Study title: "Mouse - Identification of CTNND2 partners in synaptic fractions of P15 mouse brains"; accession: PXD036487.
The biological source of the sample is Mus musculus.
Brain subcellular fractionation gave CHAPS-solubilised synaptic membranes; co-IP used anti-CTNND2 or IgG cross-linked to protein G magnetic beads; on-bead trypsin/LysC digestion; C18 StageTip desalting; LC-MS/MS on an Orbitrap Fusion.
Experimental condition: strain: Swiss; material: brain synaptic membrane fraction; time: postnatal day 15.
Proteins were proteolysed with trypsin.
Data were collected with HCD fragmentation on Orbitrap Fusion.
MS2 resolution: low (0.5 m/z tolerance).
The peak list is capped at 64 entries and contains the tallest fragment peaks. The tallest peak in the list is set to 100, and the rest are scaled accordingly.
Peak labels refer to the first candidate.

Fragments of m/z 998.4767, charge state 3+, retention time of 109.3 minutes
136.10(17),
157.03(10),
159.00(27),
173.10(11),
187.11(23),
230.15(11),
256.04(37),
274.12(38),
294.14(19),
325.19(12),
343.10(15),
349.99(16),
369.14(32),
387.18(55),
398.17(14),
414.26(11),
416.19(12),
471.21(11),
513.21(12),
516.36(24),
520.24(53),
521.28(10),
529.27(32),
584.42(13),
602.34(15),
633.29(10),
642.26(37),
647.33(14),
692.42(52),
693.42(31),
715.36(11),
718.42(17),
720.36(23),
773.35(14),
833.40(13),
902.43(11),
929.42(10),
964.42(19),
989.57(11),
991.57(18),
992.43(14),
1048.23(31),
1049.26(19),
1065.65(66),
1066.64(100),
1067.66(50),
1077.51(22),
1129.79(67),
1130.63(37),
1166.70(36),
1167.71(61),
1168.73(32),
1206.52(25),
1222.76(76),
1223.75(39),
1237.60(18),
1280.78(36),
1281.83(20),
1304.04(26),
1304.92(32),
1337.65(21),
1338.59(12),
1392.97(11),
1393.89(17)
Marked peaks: [(294.14, "y2"), (520.24, "y4"), (633.29, "y5"), (720.36, "y6"), (833.40, "y7"), (1166.70, "y10"), (991.57, "y17 2+"), (1048.23, "y18 2+"), (1129.79, "y19 2+"), (1222.76, "y20 2+"), (1304.04, "y21 2+"), (187.11, "b2"), (274.12, "b3"), (387.18, "b4"), (256.04, "b3-H2O"), (718.42, "b6-H2O"), (1237.60, "y11 or b21 2+"), (136.10, "immonium Y"), (159.00, "immonium W"), (521.28, "y4 M+1")]
Leading candidate: DASLYWYINEEDEKAEGFISLPEFK
Confidence: confident, 99%
Mods: none
Elemental formula: C139H197N29O45
Calculated monoisotopic mass: 2992.4018 Da
Precursor error: +2.1 ppm
From protein: Connector enhancer of kinase suppressor of ras 2 (Cnksr2, Q80YA9)
Observed mass: 2992.408 Da
Order not fixed by the main ion series: D1-A2, N9-A15, E16-F18, P22-E23, F24-K25